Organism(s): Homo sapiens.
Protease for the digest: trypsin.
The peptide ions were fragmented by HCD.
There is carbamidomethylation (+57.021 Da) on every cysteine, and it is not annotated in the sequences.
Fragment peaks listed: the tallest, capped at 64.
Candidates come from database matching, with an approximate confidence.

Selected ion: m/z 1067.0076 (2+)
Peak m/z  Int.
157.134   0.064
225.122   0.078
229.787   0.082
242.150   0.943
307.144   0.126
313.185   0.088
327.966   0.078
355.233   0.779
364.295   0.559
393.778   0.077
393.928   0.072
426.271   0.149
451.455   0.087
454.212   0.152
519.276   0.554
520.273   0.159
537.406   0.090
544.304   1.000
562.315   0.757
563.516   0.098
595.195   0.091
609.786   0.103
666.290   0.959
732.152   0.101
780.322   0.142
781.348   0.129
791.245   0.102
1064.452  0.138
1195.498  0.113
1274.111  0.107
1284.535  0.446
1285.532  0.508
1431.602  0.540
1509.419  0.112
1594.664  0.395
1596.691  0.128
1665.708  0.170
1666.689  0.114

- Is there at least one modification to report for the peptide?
  No reportable modification.

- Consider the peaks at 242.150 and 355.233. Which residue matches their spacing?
  Spacing 113.083 -> leucine or isoleucine (L/I), residue mass 113.084.

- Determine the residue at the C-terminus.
  Lysine, written K.

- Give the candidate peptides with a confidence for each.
  IQLLAYFGENGFNPDFCK, probability 0.99

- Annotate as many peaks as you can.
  {"225.122": "b2-NH3", "242.150": "b2", "307.144": "y2", "355.233": "b3", "426.271": "int(QLLA)", "454.212": "y3", "666.290": "y5", "1284.535": "y11", "1285.532": "y11 iso1", "1431.602": "y12", "1594.664": "y13", "1665.708": "y14"}